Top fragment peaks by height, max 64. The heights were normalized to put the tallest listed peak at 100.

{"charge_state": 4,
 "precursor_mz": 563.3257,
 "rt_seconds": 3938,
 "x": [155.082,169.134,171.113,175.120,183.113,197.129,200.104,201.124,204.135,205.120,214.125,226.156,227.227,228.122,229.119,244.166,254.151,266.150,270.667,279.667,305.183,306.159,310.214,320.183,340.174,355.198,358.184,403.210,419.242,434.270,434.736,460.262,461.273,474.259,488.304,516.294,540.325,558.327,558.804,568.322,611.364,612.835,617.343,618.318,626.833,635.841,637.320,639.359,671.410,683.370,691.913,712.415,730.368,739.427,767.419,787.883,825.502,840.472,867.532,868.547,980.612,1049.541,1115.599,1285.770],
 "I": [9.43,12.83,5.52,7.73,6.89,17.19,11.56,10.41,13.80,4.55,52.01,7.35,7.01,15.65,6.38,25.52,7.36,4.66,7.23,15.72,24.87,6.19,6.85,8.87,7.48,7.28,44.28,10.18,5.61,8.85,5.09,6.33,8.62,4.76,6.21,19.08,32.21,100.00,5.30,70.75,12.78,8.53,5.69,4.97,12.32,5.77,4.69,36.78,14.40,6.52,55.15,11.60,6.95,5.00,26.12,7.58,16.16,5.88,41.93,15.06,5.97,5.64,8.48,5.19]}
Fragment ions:
y2: 204.135
y3: 305.183
y5: 461.273
y6: 558.327
y6++: 279.667
y7: 671.410
y9: 867.532
y9++: 434.270
y10: 980.612
y13: 1285.770
y14++: 691.913
b3: 358.184
b4++: 228.122
b5: 568.322
b6: 639.359
b6++: 320.183
b7: 767.419
b8++: 434.736
b12++: 635.841
b3-H2O: 340.174
b9-H2O++: 474.259
b11-H2O: 1115.599
b12-H2O++: 626.833
b13-H2O++: 683.370
a5: 540.325
a6: 611.364
a7: 739.427
internal PG: 155.082
internal PV-CO: 169.134
internal VT-H2O: 183.113
internal PV: 197.129
internal AQ: 200.104
internal VT: 201.124
internal PGV: 254.151
internal PPA: 266.150
internal PAH: 306.159
internal LPV: 310.214
internal PGVT: 355.198
internal PPAH: 403.210
internal PAHL: 419.242
internal PPAHL: 516.294
Plausible peptides:
1. RNSPIAQTPPAHLPVIPGVTGK, 99%
Monoisotopic mass: 2249.2644 Da; Precursor error: +4.1 ppm; Intensity explained: 76%; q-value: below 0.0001; Protein match: Eukaryotic translation initiation factor 4E-binding protein 2 (eif4ebp2, Q6NYL2); Position in protein: 59-80; Order not shown by the fragments: R1-S3, P10-H12, P14-V15, G18-V19, G21-K22

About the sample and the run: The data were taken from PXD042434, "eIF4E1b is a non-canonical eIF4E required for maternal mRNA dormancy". organism=Danio rerio. Protease for the digest: trypsin. Ions fragmented via HCD.